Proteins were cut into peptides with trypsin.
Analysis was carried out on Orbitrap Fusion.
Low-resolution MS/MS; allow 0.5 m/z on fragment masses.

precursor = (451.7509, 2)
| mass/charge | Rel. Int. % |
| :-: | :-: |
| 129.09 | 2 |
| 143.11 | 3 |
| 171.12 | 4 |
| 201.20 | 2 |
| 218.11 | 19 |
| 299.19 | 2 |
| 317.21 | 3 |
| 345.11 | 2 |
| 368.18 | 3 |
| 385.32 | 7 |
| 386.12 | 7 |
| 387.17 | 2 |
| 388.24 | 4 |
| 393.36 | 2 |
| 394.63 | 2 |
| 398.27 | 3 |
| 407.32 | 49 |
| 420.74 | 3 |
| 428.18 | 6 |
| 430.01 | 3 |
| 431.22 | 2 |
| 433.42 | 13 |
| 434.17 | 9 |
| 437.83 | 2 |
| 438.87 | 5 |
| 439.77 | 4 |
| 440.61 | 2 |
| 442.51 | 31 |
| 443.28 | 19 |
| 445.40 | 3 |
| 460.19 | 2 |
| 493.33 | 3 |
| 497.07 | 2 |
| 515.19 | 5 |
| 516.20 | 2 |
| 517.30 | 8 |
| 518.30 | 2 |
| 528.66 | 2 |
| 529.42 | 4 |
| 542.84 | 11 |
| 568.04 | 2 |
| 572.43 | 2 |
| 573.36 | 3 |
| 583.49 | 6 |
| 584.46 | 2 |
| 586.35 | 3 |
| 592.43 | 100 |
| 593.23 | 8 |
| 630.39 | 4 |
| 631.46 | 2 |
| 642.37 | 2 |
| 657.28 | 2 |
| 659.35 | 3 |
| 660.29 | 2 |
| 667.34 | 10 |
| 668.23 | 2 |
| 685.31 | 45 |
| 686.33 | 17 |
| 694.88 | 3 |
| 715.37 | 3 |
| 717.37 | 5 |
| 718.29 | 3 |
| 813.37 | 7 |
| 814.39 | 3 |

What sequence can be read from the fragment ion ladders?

The uncharged mass of the precursor at m/z 451.7509 (2+) is 901.487 Da.

For the y series, read from the C-terminus and start from water plus a proton (19.018):
y2 218.11: +199.09 = a gap consistent with A + K/Q
y3 317.21: +99.10 = V
y4 388.24: +71.03 = A
y5 517.30: +129.06 = E
y6 630.39: +113.09 = L/I
y7 717.37: +86.98 = S
Gap between the last y ion and the whole peptide (MH+): 185.12 = a gap consistent with A + N, or G + K/Q

b-ion ladder, read starting at the N-terminus, from a single proton (1.007):
b? 515.19: +514.18 = a gap (residues unknown)
b? 586.35: +71.16 = A
b? 685.31: +98.96 = V
b? 813.37: +128.06 = K/Q
From the end of the b ladder to the whole peptide (MH+, less water): 71.11 = A

Result: [185.12 Da]SLEAV(K/Q)A, incomplete where a mass is shown. L = Leu or Ile.

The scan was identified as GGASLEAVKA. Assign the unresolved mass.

185.12 Da is GGA, whose residues add up to 185.080.
Its calculated mass is 901.487 Da, and the precursor gives 901.487.

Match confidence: 0.99
Annotation: 218.11 y(2), 299.19 y(3)-H2O, 317.21 y(3), 368.18 b(5)-H2O, 388.24 y(4), 407.32 b(9)++, 442.51 p-H2O++, 515.19 b(6), 516.20 b(6) 13C, 517.30 y(5), 518.30 y(5) 13C, 586.35 b(7), 630.39 y(6), 631.46 y(6) 13C, 657.28 a(8), 667.34 b(8)-H2O, 668.23 b(8)-H2O 13C, 685.31 b(8), 686.33 b(8) 13C, 717.37 y(7), 718.29 y(7) 13C, 813.37 b(9), 814.39 b(9) 13C